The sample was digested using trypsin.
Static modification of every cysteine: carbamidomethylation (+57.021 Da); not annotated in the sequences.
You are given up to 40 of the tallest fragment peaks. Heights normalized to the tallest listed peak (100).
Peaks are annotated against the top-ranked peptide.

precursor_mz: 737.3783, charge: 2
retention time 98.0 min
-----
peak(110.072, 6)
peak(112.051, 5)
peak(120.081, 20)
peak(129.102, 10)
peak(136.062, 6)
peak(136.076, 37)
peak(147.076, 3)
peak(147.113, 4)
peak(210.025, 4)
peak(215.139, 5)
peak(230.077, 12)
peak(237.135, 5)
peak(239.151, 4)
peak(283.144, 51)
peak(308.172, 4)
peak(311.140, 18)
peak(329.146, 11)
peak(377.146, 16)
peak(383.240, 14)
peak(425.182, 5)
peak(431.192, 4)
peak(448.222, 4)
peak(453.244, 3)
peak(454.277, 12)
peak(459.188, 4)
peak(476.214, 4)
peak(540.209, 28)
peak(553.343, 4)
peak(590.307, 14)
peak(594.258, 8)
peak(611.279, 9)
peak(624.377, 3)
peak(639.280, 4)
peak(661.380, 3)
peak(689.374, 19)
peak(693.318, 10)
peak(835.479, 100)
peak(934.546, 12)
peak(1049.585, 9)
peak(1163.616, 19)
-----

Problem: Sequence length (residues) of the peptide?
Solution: Residue count: 13.

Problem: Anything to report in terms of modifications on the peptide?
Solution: No modification to report.

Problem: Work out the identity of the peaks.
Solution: 147.113 (y(1)) | 383.240 (y(3)) | 454.277 (y(4)) | 553.343 (y(5)) | 624.377 (y(6)) | 835.479 (y(8)) | 934.546 (y(9)) | 1163.616 (y(11)) | 311.140 (b(2)) | 425.182 (b(3)) | 540.209 (b(4)) | 639.280 (b(5)) | 129.102 (y(1)-H2O) | 283.144 (a(2)) | 611.279 (a(5)) | 230.077 (ND internal) | 237.135 (HV internal) | 308.172 (VAH internal) | 329.146 (NDV internal) | 377.146 (FND internal) | 453.244 (PNAVA internal) | 476.214 (FNDV internal) | 590.307 (PNAVAH internal) | 110.072 (immonium H) | 120.081 (immonium F) | 136.076 (immonium Y)

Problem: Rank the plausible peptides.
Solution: YFNDVPNAVAHVK [99%]

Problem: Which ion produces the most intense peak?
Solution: The ion y(8) gives the peak at m/z 835.479; it corresponds to the last 8 residues (PNAVAHVK), charge 1+.